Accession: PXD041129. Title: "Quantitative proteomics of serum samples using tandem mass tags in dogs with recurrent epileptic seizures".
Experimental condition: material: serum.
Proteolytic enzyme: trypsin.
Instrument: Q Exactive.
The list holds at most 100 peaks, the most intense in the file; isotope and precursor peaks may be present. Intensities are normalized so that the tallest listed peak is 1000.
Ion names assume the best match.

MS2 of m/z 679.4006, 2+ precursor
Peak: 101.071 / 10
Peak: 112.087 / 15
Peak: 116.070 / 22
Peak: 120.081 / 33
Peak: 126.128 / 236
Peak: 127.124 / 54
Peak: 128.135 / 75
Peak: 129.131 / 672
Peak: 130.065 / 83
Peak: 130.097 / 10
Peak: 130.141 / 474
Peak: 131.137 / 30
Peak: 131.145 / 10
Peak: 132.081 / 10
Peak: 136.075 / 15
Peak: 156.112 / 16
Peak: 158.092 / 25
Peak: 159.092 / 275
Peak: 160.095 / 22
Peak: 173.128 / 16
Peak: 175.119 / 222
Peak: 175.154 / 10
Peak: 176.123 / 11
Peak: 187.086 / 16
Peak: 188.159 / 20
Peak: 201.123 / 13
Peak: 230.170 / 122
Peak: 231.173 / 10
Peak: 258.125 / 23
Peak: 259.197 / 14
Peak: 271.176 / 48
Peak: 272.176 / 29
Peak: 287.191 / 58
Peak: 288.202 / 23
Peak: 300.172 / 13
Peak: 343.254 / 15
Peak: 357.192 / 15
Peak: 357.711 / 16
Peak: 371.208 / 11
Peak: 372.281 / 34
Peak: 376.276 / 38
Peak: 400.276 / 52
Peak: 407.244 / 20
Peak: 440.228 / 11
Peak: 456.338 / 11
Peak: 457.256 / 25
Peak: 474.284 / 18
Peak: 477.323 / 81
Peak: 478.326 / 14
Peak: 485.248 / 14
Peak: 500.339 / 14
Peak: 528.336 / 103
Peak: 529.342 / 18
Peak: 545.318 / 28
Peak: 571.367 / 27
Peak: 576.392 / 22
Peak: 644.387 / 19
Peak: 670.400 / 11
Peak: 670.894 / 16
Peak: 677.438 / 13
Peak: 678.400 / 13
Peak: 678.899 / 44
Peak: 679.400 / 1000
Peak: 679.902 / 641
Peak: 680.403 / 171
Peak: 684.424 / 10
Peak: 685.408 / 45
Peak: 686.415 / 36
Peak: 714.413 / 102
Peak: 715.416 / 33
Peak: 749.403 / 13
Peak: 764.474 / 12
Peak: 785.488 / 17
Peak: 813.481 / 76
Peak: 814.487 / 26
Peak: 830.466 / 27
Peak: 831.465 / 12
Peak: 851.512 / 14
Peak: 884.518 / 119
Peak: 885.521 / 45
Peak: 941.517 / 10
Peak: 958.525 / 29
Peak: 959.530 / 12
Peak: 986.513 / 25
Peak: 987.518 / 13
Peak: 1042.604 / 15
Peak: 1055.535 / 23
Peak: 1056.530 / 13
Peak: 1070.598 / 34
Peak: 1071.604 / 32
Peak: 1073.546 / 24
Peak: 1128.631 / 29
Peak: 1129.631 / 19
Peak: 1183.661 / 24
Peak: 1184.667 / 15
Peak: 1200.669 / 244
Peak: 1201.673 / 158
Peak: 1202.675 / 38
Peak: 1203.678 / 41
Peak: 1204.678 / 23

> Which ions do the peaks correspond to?
- 175.119: y_1 +R
- 288.202: y_2 +I
- 474.284: y_3 +W
- 545.318: y_4 +A
- 644.387: y_5 +V
- 830.466: y_6 +W
- 958.525: y_7 +Q
- 287.191: b_1 +[TMT6plex]-G
- 400.276: b_2 +L
- 528.336: b_3 +Q
- 714.413: b_4 +W
- 813.481: b_5 +V
- 884.518: b_6 +A
- 1070.598: b_7 +W
- 158.092: y_1-NH3
- 271.176: y_2-NH3
- 457.256: y_3-NH3
- 259.197: a_1
- 372.281: a_2
- 500.339: a_3
- 686.415: a_4
- 785.488: a_5
- 1042.604: a_7
- 670.400: prec-H2O²⁺
- 679.400: prec²⁺
- 258.125: internal AW
- 272.176: internal WI-CO
- 300.172: internal WI
- 357.192: internal WVA
- 371.208: internal AWI
- 485.248: internal QWVA
- 101.071: imm(Q)
- 112.087: imm(R-NH3)
- 159.092: imm(W)
- 230.170: intact tag
- 126.128: reporter ion
- 127.124: reporter ion
- 128.135: reporter ion
- 129.131: reporter ion
- 130.141: reporter ion
- 131.137: reporter ion
- 131.145: reporter ion
- 160.095: imm(W) M+1
- 176.123: y_1 M+1
- 231.173: intact tag M+1
- 529.342: b_3 M+1
- 679.902: prec²⁺ M+1
- 680.403: prec²⁺ M+2
- 715.416: b_4 M+1
- 814.487: b_5 M+1
- 831.465: y_6 M+1
- 885.521: b_6 M+1
- 959.530: y_7 M+1
- 1071.604: b_7 M+1

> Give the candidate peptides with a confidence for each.
[TMT6plex]-GLQWVAWIR [99%]
Probable co-eluting peptide: [TMT6plex]-LLDNWDSLSSTVTK[TMT6plex]/3 at m/z 679.71, with y_1 376.276, b_2 456.338, y_2 477.323, b_3 571.367, y_3 576.392, y_4 677.438, b_4 685.408, y_5 764.474, b_6 986.513, b_7 1073.546